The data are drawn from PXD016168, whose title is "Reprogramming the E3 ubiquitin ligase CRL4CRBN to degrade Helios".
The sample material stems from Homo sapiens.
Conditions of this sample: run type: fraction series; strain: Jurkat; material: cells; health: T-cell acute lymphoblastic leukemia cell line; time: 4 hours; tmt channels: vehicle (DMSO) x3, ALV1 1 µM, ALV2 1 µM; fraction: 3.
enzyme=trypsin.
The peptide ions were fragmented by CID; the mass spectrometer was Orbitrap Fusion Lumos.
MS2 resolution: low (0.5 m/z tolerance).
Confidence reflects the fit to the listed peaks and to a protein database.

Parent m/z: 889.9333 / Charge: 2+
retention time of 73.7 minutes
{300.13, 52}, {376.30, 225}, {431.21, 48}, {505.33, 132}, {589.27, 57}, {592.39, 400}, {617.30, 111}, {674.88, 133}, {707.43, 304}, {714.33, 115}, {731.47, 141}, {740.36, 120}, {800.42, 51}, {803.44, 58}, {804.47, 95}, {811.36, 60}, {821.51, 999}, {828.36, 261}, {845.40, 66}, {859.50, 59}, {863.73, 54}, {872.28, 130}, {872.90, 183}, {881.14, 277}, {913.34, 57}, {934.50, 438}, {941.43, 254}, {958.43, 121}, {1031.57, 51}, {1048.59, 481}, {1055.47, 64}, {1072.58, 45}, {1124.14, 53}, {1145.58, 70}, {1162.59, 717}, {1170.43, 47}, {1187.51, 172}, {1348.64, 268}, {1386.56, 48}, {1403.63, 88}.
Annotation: {"376.30": "y1 +K[TMT6plex]", "505.33": "y2 +E", "592.39": "y3 +S", "707.43": "y4 +D", "821.51": "y5 +N", "934.50": "y6 +L", "1048.59": "y7 +N", "1162.59": "y8 +N", "1348.64": "y9 +W", "674.88": "y9(2+)", "740.36": "y10(2+) +M", "300.13": "b3 +LGE", "431.21": "b4 +M", "617.30": "b5 +W", "845.40": "b7 +NN", "958.43": "b8 +L", "1072.58": "b9 +N", "1187.51": "b10 +D", "1403.63": "b12 +SE", "803.44": "y5-18", "804.47": "y5-17", "1031.57": "y7-17", "1145.58": "y8-17", "714.33": "b6-17", "828.36": "b7-17", "941.43": "b8-17", "1055.47": "b9-17", "1170.43": "b10-17", "1386.56": "b12-17", "589.27": "a5", "731.47": "b6 or y10-18(2+)", "881.14": "precursor-18(2+)"}
Sequence: LGEMWNNLNDSEK[TMT6plex] 99%
Modified residues: a TMT 6/10/11-plex tag on K13 | Elemental formula: C73[13C]4H120N19[15N]O26S | Theoretical neutral mass: 1777.8508 Da | Precursor mass error: +0.7 ppm | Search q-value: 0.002 | Protein match: High mobility group protein B3 (HMGB3, O15347) | Protein's organism: Homo sapiens | Observed mass: 1777.852 Da | Order not fixed by the main ion series: L1-E3